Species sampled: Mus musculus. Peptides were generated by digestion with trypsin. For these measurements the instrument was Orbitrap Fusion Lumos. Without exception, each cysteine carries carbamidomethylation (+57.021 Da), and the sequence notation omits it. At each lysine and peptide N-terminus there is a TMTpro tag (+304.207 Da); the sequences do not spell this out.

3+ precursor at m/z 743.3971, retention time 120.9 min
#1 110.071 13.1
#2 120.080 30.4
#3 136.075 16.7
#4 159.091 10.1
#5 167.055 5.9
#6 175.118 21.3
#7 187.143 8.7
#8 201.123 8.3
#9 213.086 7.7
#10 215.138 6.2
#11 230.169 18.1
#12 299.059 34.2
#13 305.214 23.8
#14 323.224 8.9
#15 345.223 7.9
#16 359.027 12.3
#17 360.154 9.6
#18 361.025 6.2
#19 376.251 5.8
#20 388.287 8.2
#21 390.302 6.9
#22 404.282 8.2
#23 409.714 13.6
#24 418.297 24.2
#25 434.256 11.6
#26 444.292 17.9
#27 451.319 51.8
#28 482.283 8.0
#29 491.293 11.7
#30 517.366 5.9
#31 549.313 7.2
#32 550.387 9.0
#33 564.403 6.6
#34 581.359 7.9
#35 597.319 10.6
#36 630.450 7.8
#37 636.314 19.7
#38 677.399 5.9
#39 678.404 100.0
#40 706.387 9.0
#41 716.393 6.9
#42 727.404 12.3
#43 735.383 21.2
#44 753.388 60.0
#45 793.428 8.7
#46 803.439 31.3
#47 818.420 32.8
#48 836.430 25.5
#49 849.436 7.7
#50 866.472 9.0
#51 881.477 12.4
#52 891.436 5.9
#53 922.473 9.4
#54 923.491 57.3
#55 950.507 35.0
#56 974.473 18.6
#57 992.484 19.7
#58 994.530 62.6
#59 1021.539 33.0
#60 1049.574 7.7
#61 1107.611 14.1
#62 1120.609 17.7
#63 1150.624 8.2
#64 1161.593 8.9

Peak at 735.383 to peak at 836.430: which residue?
With a residue mass of 101.048, threonine (T) matches the gap of 101.047.

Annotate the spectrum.
ion	m/z
y1 +R	175.118
y3 +AV	345.223
y4 +V	444.292
y6 +FD	706.387
y7 +P	803.439
y8 +F	950.507
y9 +V	1049.574
y10 +T	1150.624
b3 +DDT	636.314
b4 +V	735.383
b5 +T	836.430
b5-H2O	818.420
b8-H2O	1161.593
int(PFD)	360.154
F immonium	120.080
tag ion	305.214

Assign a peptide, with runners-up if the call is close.
- DDTVTIETVFPFDVAVR, 0.99

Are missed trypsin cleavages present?
Missed sites: 0.

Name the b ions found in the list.
b3, b4 and b5.

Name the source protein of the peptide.
Trafficking protein particle complex subunit 11 (Trappc11, B2RXC1), residues 877 to 893.